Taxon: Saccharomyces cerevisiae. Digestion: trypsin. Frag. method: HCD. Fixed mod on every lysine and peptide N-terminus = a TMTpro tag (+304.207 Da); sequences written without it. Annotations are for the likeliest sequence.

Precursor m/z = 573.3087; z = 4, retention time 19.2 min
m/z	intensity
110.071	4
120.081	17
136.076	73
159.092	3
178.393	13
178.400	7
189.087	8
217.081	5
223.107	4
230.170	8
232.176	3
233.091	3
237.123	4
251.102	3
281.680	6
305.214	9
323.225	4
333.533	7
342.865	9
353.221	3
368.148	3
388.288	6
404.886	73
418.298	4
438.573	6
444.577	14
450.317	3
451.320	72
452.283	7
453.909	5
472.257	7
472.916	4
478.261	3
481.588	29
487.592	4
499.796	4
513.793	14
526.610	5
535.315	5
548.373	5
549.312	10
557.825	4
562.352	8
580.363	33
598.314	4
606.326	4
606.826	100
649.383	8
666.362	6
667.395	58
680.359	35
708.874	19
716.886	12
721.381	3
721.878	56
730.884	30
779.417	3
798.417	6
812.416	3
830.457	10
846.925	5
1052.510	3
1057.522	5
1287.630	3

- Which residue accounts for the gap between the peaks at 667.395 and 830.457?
  The match is tyrosine (Y): gap 163.062, residue mass 163.063.

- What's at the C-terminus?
  K, that is, lysine.

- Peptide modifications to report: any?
  No, there is none to report.

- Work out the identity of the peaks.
  451.320 (y1 +K), 580.363 (y2 +E), 667.395 (y3 +S), 830.457 (y4 +Y), 452.283 (b1 +F), 353.221 (b3^2+ +PR), 513.793 (b6^2+ +PSH), 342.865 (b6^3+), 549.312 (b7^2+ +A), 606.826 (b8^2+ +D), 404.886 (b8^3+), 680.359 (b9^2+ +F), 453.909 (b9^3+), 730.884 (b10^2+ +T), 487.592 (b10^3+), 812.416 (b11^2+ +Y), 562.352 (y2-18), 281.680 (y2-18^2+), 649.383 (y3-18), 598.314 (b8-17^2+), 721.878 (b10-18^2+), 846.925 (b12-18^2+), 189.087 (SE-28 internal), 217.081 (SE internal), 223.107 (YS-28 internal), 233.091 (YS-18 internal), 251.102 (YS internal), 110.071 (immonium H), 120.081 (immonium F), 136.076 (immonium Y), 305.214 (whole tag)

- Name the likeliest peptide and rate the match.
    FPRPSHADFTYSEK (prob. 0.99)

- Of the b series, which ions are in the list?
  b1, b3, b6, b7, b8, b9, b10 and b11.